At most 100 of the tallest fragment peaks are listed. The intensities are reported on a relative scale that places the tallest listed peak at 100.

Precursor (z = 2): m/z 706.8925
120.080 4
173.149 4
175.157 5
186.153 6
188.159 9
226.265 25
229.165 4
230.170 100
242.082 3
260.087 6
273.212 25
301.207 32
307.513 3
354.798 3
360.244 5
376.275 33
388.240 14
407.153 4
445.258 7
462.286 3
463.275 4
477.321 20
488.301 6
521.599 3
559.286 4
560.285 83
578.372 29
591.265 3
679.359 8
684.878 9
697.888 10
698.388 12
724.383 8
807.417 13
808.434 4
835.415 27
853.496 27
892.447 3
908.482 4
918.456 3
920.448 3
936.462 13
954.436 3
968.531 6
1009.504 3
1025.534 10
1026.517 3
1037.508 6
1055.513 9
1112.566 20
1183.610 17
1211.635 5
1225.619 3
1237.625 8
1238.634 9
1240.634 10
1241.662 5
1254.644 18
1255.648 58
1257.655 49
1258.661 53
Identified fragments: 120.080 [imm(F)], 230.170 [intact tag], 260.087 [int. SGD], 273.212 [a1], 301.207 [b1], 360.244 [a2], 376.275 [y1], 388.240 [b2], 407.153 [int. SGDF], 445.258 [b3], 477.321 [y2], 560.285 [b4], 578.372 [y3], 697.888 [p-H2O²⁺], 698.388 [p-NH3²⁺], 807.417 [a6], 835.415 [b6], 853.496 [y5], 918.456 [b7-H2O], 936.462 [b7], 968.531 [y6], 1025.534 [y7], 1037.508 [b8], 1112.566 [y8]
Candidates, best first:
1) [+229.1629]-ASGDFQTTK[+229.1629]	0.99
Chemical formula: C56[13C]8H103N13[15N]2O20
Matched intensity: 58%
Backbone bonds with an ion: 7 of 8
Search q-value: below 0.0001
Observed mass: 1411.770 Da

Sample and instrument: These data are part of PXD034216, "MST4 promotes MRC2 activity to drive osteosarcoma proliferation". Taxonomy: Homo sapiens. Recorded for this sample: strain: SaOS-2; material: osteosarcoma cells; tmt mix: MST4 overexpression and empty vector control, three replicates each. Protease for the digest: trypsin. Run on Orbitrap Fusion, fragmented with HCD.